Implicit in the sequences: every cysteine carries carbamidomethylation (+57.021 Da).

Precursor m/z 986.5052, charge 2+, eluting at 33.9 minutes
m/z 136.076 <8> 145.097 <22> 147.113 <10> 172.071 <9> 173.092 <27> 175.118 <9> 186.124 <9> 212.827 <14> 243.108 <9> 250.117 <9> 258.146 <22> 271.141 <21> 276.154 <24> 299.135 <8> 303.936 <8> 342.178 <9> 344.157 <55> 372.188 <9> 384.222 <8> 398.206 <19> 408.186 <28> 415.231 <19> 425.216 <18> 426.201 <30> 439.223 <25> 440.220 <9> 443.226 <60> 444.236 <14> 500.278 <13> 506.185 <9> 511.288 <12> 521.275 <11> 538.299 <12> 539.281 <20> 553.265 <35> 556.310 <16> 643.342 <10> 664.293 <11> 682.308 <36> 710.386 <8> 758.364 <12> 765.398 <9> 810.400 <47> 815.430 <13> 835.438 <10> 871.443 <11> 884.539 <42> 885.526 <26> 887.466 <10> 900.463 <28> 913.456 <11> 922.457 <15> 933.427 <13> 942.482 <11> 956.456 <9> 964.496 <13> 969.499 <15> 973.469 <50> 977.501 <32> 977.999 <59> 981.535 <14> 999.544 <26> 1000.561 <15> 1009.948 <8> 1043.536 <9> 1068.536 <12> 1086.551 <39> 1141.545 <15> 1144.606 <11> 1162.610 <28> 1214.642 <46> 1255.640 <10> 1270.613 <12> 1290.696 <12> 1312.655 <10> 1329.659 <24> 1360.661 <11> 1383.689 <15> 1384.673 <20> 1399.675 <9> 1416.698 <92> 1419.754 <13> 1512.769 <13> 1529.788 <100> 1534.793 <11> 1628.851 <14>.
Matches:
- TAGNVLSDKLYKENYEK [99%]
Mods: none; Formula: C87H138N22O30; Error: +0.5 ppm; Share of listed intensity explained: 73%; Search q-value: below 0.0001; From protein: Nebulin (Neb, A0A571BF58); Residues: 372-388; Protein's organism: Mus musculus; Order not shown by the fragments: T1-A2, G3-N4
Fragment annotation: 136.076: Imm-Y, 145.097: a2, 147.113: y1, 172.071: int. GN, 173.092: b2, 243.108: int. AGN, 258.146: y2-H2O, 271.141: int. GNV, 276.154: y2, 342.178: int. AGNV, 344.157: b4, 372.188: int. KEN, 384.222: int. GNVL, 415.231: a5, 425.216: b5-H2O, 426.201: b5-NH3, 439.223: y3, 443.226: b5, 500.278: b10^2, 538.299: b6-H2O, 539.281: b6-NH3, 553.265: y4, 556.310: b6, 643.342: b7, 664.293: y5-H2O, 682.308: y5, 710.386: b13^2, 758.364: b8, 765.398: y12^2, 810.400: y6, 900.463: y15^2, 913.456: b16^2, 973.469: y7, 977.501: prec-H2O^2, 977.999: prec-NH3^2, 981.535: b10-H2O, 999.544: b10, 1068.536: y8-H2O, 1086.551: y8, 1144.606: b11-H2O, 1162.610: b11, 1214.642: y9, 1290.696: b12, 1312.655: y10-NH3, 1329.659: y10, 1399.675: y11-NH3, 1416.698: y11, 1419.754: b13, 1512.769: y12-NH3, 1529.788: y12, 1628.851: y13

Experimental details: The sample comes from Mus musculus. Tissue proteins run briefly into an SDS-PAGE gel, single band excised, trypsin digested; label-free shotgun LC-MS/MS on a Q Exactive HF; Mascot search against mouse SwissProt. Cleaved with trypsin. Measured on Q Exactive HF (HCD).